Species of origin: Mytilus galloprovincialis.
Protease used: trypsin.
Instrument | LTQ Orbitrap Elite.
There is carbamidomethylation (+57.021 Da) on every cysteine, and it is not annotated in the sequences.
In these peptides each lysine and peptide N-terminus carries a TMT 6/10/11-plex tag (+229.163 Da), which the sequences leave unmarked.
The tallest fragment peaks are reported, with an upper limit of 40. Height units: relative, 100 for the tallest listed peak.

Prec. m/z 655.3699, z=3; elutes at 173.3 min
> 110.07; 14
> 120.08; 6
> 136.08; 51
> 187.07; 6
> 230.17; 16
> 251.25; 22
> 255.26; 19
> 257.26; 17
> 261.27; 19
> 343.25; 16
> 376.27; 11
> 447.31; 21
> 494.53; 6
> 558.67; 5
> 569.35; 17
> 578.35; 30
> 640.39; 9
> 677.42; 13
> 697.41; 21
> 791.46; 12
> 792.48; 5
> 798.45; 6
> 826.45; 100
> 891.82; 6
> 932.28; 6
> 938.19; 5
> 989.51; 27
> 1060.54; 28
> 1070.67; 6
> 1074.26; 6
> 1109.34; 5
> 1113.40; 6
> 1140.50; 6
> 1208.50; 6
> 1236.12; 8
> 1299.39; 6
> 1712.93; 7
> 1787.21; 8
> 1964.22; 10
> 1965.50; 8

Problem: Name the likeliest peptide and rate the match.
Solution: LPEAGEYALNVMAK
Certainty: very high
Competing matches: none close

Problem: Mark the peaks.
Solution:
mz,ion
376.27,y(1) +K
447.31,y(2) +A
578.35,y(3) +M
677.42,y(4) +V
791.46,y(5) +N
343.25,b(1) +L
569.35,b(3) +PE
640.39,b(4) +A
697.41,b(5) +G
826.45,b(6) +E
989.51,b(7) +Y
1060.54,b(8) +A
798.45,a(6)
187.07,internal GE
136.08,imm. Y
230.17,whole tag

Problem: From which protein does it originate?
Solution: KY-like immunoglobulin-like domain-containing protein (MGAL_10B000226, A0A8B6E6F7), residues 512 to 525 (not unique: other genes encoding it, 1).

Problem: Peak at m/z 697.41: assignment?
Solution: m/z 697.41 is due to b(5), that is, the first 5 residues (LPEAG), charge 1+.